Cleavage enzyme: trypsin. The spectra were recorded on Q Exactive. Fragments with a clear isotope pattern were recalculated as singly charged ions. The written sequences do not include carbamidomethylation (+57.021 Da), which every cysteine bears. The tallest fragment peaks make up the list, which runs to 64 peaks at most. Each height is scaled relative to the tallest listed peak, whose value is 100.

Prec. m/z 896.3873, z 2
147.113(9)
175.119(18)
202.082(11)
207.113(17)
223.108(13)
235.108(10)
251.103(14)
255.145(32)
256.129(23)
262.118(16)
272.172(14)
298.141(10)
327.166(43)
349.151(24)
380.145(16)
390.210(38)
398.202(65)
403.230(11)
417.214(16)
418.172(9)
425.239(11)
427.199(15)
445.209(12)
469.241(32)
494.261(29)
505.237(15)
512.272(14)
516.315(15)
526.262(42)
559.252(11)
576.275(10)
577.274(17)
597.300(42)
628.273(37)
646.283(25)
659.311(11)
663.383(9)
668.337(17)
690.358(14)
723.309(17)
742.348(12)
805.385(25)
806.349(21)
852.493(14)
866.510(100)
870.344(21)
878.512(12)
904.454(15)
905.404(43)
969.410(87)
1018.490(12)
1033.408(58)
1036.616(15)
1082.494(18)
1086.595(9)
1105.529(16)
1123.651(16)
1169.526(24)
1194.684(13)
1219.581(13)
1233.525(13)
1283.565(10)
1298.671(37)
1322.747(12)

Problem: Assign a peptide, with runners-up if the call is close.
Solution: [Gln->pyro-Glu]-QVSFNSIYM[Oxidation]M[Oxidation]ADSGAR [99%]

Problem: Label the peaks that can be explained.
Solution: 175.119 = y1 | 390.210 = y4 | 505.237 = y5 | 576.275 = y6 | 723.309 = y7 | 870.344 = y8 | 1033.408 = y9 | 1233.525 = y11 | 298.141 = b3 | 445.209 = b4 | 559.252 = b5 | 646.283 = b6 | 659.311 = y7-CH4SO | 806.349 = y8-CH4SO | 969.410 = y9-CH4SO | 1082.494 = y10-CH4SO | 1169.526 = y11-CH4SO | 1283.565 = y12-CH4SO | 427.199 = b4-H2O | 628.273 = b6-H2O | 742.348 = b7-NH3 | 905.404 = b8-NH3 | 417.214 = a4 | 349.151 = int. SFN

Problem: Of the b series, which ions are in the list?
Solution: b3, b4, b5 and b6.

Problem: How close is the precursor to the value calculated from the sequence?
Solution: The error is -0.2 ppm, given a calculated m/z of 896.3875.